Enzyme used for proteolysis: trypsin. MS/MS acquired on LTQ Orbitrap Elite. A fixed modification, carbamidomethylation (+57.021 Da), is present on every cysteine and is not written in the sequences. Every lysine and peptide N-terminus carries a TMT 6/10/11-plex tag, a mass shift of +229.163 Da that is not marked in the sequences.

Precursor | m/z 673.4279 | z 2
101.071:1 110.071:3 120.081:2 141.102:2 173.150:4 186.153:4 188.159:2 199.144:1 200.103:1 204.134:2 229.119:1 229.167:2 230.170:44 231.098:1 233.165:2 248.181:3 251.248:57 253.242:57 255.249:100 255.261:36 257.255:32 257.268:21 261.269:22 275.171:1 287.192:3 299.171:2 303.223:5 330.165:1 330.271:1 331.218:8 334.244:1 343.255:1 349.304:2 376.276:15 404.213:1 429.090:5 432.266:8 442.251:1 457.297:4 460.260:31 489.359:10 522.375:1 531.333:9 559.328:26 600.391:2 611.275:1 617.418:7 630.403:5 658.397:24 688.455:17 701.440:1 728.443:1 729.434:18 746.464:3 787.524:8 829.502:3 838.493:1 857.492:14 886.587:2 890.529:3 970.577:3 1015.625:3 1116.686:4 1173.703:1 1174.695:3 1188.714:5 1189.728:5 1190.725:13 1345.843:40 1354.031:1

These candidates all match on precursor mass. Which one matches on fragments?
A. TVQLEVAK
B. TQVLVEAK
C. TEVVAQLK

Result: C, TEVVAQLK.

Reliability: 99%
Ions assigned:
m/z 101.071: imm. Q
m/z 230.170: cleaved tag
m/z 299.171: int VAQ
m/z 303.223: a1
m/z 331.218: b1
m/z 376.276: y1
m/z 432.266: a2
m/z 442.251: b2-H2O
m/z 460.260: b2
m/z 489.359: y2
m/z 531.333: a3
m/z 559.328: b3
m/z 600.391: y3-NH3
m/z 617.418: y3
m/z 630.403: a4
m/z 658.397: b4
m/z 688.455: y4
m/z 701.440: a5
m/z 729.434: b5
m/z 787.524: y5
m/z 829.502: a6
m/z 857.492: b6
m/z 886.587: y6
m/z 970.577: b7
m/z 1015.625: y7
m/z 1345.843: parent